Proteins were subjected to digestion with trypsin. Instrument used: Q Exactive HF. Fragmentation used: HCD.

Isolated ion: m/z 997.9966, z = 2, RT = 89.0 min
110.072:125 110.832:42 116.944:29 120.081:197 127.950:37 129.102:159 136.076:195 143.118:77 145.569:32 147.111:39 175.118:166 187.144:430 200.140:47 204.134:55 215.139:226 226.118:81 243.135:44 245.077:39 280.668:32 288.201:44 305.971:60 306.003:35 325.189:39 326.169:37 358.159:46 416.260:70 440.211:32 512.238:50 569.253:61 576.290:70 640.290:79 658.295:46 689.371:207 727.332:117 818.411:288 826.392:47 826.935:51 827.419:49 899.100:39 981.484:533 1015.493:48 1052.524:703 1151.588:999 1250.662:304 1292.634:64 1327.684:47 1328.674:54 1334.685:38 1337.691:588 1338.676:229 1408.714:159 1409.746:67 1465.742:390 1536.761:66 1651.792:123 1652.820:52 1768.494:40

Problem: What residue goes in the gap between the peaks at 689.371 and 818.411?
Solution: The gap is 129.040, which matches glutamate (E), residue mass 129.043.

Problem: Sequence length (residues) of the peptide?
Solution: Length: 19 residues.

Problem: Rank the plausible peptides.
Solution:
1. TLEDAGASVVAYELC[Carbamidomethyl]GAIR [very high]

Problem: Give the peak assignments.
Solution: 175.118 -> y1, 288.201 -> y2, 416.260 -> y4, 576.290 -> y5, 689.371 -> y6, 818.411 -> y7, 981.484 -> y8, 1052.524 -> y9, 1151.588 -> y10, 1250.662 -> y11, 1337.691 -> y12, 1408.714 -> y13, 1465.742 -> y14, 1536.761 -> y15, 1651.792 -> y16, 215.139 -> b2, 658.295 -> b7, 326.169 -> b3-H2O, 512.238 -> b5-H2O, 569.253 -> b6-H2O, 640.290 -> b7-H2O, 727.332 -> b8-H2O, 826.392 -> b9-H2O, 187.144 -> a2, 243.135 -> internal LE, 245.077 -> internal ED, 358.159 -> internal LED, 136.076 -> Y immonium

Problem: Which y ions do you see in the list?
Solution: y1, y2, y4, y5, y6, y7, y8, y9, y10, y11, y12, y13, y14, y15 and y16.

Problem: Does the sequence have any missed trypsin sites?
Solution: Count: 0.

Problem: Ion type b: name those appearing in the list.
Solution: b2 and b7.

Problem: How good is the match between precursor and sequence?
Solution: The theoretical m/z is 997.9962, which gives an error of +0.4 ppm.